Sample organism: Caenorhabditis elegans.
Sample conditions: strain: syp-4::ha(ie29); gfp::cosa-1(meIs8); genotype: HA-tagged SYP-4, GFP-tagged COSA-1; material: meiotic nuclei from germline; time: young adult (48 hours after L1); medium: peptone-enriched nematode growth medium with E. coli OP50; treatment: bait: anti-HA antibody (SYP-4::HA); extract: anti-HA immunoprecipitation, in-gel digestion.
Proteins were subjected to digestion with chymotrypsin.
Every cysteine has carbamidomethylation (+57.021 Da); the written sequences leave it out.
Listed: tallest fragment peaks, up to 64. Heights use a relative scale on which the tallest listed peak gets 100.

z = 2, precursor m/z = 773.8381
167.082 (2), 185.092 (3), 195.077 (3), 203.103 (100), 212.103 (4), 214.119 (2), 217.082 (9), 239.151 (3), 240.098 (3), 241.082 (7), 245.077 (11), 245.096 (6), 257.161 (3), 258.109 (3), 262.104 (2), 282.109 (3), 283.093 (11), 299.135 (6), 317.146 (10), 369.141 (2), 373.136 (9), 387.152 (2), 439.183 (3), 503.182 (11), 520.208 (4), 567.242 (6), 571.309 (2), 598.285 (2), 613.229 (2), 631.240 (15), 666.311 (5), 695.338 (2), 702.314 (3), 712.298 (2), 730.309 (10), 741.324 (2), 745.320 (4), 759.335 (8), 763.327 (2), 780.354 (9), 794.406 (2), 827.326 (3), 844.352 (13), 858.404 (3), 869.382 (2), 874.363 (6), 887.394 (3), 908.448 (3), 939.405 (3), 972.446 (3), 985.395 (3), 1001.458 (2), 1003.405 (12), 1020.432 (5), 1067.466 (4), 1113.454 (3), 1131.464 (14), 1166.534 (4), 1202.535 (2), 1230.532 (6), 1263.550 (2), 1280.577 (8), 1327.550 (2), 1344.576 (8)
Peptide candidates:
  DEQKPM[+15.9949]EEQVNPS	99%
PTMs: oxidation on M6
Elemental formula: C62H99N17O27S
Theoretical neutral mass: 1545.6617 Da
Error: -0.0 ppm
Explained intensity: 70%
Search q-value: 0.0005
Cleavage: one end was not made by the enzyme
Marked peaks:
y2-H2O	185.09
y2	203.10
internal-NP	212.10
internal-VN	214.12
a2	217.08
internal-EQ-H2O	240.10
b2	245.08
internal-PM[+15.9949]	245.10
internal-QK	257.16
internal-EQ	258.11
y3-H2O	299.14
y3	317.15
internal-EEQ-H2O	369.14
b3	373.14
internal-EEQ	387.15
internal-PM[+15.9949]EE	503.18
b5	598.29
internal-PM[+15.9949]EEQ	631.24
internal-PM[+15.9949]EEQV	730.31
b6	745.32
b7	874.36
b8-CH4SO	939.41
b8-H2O	985.40
b8	1003.41
b9-CH4SO	1067.47
b9-H2O	1113.45
b9	1131.46
b10-CH4SO	1166.53
a10	1202.54
b10	1230.53
b11-CH4SO	1280.58
b11-NH3	1327.55
b11	1344.58